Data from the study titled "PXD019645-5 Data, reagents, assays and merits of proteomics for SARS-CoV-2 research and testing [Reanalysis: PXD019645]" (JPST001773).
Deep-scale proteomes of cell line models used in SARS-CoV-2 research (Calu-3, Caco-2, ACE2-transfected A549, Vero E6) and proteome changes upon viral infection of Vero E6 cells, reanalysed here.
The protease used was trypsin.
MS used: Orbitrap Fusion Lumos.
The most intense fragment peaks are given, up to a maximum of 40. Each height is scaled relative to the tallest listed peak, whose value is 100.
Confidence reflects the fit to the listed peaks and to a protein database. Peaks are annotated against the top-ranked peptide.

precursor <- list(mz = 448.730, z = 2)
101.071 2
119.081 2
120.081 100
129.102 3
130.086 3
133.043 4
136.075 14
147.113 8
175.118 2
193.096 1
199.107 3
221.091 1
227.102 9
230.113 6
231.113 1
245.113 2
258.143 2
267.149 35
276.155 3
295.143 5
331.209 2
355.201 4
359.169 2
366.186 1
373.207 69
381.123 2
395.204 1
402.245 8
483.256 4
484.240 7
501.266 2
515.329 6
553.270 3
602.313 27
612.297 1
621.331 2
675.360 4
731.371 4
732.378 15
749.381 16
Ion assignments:
Imm-Q: 101.071
Imm-F: 120.081
y_1-H2O: 129.102
y_1-NH3: 130.086
y_1: 147.113
internal-PE-CO: 199.107
internal-PE: 227.102
internal-TQ: 230.113
y_2-H2O: 258.143
a_2: 267.149
y_2: 276.155
b_2: 295.143
y_3-H2O: 355.201
y_6-H2O^2: 366.186
y_3: 373.207
y_4-H2O: 483.256
y_4-NH3: 484.240
y_4: 501.266
y_5: 602.313
y_6-H2O: 731.371
y_6: 749.381
Putative peptide: FFTQPEK
Certainty: 0.99
Other candidates: none
Molecular formula: C43H61N9O12
Bonds covered: 6 of 6
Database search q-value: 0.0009